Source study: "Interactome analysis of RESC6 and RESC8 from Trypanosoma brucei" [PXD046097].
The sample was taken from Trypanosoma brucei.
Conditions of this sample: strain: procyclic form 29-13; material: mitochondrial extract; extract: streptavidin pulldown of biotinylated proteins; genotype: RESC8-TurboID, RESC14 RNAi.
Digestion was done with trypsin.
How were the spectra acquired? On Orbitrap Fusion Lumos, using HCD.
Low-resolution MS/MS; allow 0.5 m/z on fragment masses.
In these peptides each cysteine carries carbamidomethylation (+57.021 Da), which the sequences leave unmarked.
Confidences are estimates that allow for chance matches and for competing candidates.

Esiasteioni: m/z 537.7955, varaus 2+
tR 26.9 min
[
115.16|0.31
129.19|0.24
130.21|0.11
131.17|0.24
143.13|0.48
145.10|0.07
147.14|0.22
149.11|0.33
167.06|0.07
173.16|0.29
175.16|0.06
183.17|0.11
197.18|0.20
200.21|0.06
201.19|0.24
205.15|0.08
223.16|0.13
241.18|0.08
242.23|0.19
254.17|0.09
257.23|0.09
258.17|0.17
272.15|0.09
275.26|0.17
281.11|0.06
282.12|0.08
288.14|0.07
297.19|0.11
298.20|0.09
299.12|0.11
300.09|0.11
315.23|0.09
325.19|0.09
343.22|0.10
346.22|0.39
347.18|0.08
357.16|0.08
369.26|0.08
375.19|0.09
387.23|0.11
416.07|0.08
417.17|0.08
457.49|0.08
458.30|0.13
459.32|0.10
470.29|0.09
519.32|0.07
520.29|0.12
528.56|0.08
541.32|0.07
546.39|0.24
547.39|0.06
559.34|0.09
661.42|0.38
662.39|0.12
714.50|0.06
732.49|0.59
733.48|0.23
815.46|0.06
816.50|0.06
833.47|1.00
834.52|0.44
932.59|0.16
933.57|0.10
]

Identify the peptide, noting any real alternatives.
AAVTADSIAQK
ID confidence: 0.99

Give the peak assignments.
833.47 y8, 732.49 y7, 143.13 b2, 834.52 y8 M+1, 346.22 y3, 661.42 y6, 115.16 a2, 546.39 y5, 129.19 y1-H2O, 733.48 y7 M+1, 147.14 y1, 242.23 b3, 275.26 y2, 258.17 y2-NH3, 932.59 y9, 662.39 y6 M+1, 933.57 y9 M+1, 343.22 b4, 459.32 y4, 315.23 a4, 257.23 y2-H2O, 325.19 b4-H2O, 815.46 y8-H2O, 547.39 y5 M+1, 714.50 y7-H2O

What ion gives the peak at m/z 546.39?
The ion observed at m/z 546.39 is y5. It represents the last 5 residues (SIAQK), charge 1+.

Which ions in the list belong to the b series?
b2, b3 and b4.

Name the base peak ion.
The identity of the m/z 833.47 peak is y8: the last 8 residues (TADSIAQK), charge 1+.